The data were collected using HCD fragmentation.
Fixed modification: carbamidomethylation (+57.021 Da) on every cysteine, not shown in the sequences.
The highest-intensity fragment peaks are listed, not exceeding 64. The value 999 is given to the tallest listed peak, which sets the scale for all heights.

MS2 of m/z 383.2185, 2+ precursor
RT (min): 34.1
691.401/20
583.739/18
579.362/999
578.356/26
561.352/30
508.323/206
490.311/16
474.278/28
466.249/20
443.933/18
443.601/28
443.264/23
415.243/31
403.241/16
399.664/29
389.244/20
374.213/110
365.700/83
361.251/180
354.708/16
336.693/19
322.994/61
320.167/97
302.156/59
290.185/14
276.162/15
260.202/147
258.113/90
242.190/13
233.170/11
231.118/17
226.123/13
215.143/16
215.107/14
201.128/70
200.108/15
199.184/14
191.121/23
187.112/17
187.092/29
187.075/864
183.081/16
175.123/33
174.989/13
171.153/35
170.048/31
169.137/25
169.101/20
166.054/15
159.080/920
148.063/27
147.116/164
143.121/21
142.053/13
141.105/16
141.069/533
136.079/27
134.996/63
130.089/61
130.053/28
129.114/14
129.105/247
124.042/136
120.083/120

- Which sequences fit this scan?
  WAFTLK
Estimated confidence: 95%

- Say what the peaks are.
  120.083 F immonium, 147.116 y1, 260.202 y2, 361.251 y3, 374.213 parent-H2O 2+, 490.311 y4-H2O, 508.323 y4

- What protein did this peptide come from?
  Elongation factor 2 (EEF2, P13639), residues 221 to 226.

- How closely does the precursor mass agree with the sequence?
  The calculated value is m/z 383.2183, and the resulting error is +0.4 ppm.